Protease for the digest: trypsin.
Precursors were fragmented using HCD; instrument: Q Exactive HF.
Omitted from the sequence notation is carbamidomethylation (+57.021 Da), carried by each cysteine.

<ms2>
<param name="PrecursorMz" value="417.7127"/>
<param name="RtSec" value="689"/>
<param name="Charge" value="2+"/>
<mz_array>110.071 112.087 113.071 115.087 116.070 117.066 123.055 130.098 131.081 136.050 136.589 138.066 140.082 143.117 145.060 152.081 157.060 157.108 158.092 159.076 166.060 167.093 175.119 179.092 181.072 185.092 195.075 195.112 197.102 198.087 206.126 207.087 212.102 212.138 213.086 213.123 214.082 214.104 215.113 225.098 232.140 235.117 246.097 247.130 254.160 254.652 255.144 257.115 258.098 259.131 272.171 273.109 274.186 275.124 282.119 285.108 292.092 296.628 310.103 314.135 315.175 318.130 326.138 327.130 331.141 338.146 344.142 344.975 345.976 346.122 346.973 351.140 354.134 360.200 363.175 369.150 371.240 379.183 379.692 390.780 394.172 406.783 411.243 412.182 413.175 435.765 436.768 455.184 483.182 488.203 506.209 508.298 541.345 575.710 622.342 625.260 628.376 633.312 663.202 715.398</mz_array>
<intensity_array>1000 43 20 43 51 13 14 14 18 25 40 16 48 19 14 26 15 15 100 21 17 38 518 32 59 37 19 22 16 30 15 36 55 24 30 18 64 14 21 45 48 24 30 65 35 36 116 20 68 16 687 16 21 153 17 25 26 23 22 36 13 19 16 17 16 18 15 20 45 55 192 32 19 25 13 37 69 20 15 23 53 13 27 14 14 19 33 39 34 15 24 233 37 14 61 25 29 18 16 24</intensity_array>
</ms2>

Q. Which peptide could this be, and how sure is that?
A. DPNPHVR, high, 99%

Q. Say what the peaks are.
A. 110.071 = Imm-H, 112.087 = Imm-R-NH3, 157.108 = y1-H2O, 158.092 = y1-NH3, 175.119 = y1, 185.092 = a2, 195.075 = b2-H2O, 213.086 = b2, 254.652 = y4++, 274.186 = y2, 310.103 = b3-NH3, 327.130 = b3, 360.200 = y6++, 411.243 = y3, 508.298 = y4, 622.342 = y5